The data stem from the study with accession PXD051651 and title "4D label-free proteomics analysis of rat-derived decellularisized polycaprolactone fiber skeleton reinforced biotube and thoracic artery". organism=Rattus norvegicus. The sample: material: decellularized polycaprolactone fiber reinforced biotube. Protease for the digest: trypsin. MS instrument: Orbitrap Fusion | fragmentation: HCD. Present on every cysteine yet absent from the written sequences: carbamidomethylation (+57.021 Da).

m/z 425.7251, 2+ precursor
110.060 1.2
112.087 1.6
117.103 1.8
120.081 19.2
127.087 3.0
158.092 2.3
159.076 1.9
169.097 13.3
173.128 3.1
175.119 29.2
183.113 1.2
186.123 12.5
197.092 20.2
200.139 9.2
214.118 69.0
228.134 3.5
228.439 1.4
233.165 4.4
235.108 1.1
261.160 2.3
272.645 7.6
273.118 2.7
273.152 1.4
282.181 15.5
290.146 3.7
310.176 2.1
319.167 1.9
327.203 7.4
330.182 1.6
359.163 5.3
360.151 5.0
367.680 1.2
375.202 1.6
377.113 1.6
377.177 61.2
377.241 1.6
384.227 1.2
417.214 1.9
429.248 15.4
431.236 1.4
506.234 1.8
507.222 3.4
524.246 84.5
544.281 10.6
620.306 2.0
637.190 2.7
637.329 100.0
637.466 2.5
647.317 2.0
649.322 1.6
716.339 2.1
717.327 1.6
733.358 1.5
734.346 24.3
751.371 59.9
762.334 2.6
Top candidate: VNLFSDR (confidence 99%)
Modified residues: none | Elemental formula: C37H59N11O12 | Monoisotopic mass: 849.4345 Da | Precursor mass error: +1.4 ppm | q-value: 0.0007 | Protein: Thy-1 membrane glycoprotein (Thy1, P01830) | Species: Rattus norvegicus | Measured neutral mass: 849.436 Da
Peak assignments:
m/z 112.09: immonium R-NH3
m/z 120.08: immonium F
m/z 158.09: y1-NH3
m/z 175.12: y1
m/z 186.12: a2
m/z 197.09: b2-NH3
m/z 200.14: int. NL-CO
m/z 214.12: b2
m/z 228.13: int. NL
m/z 233.17: int. LF-CO
m/z 235.11: int. FS
m/z 261.16: int. LF
m/z 273.12: y2-NH3
m/z 290.15: y2
m/z 310.18: b3-NH3
m/z 319.17: y5²⁺
m/z 327.20: b3
m/z 359.16: y3-H2O
m/z 360.15: y3-NH3
m/z 367.68: y6-NH3²⁺
m/z 375.20: int. NLF
m/z 377.18: y3
m/z 417.21: precursor-NH3²⁺
m/z 506.23: y4-H2O
m/z 507.22: y4-NH3
m/z 524.25: y4
m/z 544.28: b5-NH3
m/z 620.31: y5-NH3
m/z 637.33: y5
m/z 733.36: y6-H2O
m/z 734.35: y6-NH3
m/z 751.37: y6